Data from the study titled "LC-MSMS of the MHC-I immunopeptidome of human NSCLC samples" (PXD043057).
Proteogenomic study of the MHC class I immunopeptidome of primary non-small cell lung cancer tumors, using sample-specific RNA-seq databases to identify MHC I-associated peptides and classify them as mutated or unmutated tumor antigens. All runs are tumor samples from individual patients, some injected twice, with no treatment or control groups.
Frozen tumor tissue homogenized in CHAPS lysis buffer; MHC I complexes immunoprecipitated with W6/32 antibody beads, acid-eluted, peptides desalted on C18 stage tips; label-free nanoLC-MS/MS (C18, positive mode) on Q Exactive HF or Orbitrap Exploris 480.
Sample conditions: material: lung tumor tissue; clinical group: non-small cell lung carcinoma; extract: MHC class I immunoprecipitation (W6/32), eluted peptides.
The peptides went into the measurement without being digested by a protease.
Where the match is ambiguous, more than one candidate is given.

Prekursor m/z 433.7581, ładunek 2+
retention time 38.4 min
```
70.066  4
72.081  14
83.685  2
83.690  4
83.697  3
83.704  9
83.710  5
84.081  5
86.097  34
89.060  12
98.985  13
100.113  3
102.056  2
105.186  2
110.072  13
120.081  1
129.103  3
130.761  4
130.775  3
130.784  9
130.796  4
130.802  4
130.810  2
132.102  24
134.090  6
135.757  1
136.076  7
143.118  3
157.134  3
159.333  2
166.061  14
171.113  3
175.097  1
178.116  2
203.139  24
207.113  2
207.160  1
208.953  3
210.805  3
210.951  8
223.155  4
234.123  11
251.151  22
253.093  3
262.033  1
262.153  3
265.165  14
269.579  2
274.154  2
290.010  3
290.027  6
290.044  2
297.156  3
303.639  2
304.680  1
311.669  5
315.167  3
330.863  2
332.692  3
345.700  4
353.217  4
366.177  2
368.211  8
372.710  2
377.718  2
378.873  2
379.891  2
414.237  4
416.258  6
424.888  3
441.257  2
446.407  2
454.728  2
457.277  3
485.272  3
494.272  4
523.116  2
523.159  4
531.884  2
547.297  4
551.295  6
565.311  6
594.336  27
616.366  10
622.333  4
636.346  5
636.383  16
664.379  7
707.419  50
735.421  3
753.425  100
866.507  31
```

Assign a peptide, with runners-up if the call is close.
IHDKAVAL (confidence 0.98)

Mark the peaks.
753.43 = y7 | 707.42 = a7 | 86.10 = L/I immonium | 866.51 = precursor | 132.10 = y1 | 203.14 = y2 | 251.15 = b2 | 636.38 = a6 | 72.08 = V immonium | 110.07 = H immonium | 616.37 = y6 | 368.21 = b7^2 | 664.38 = b6 | 565.31 = b5 | 84.08 = K-NH3 immonium | 494.27 = b4 | 547.30 = b5-H2O | 414.24 = internal DKAV | 223.16 = a2 | 171.11 = internal AV | 143.12 = internal AV-CO | 315.17 = internal DKA | 253.09 = internal HD | 332.69 = b6^2 | 735.42 = b7 | 366.18 = b3 | 274.15 = b5-H2O^2

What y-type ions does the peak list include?
y1, y2, y6 and y7.

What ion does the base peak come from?
The signal at m/z 753.425 corresponds to y7, namely the last 7 residues (HDKAVAL), charge 1+.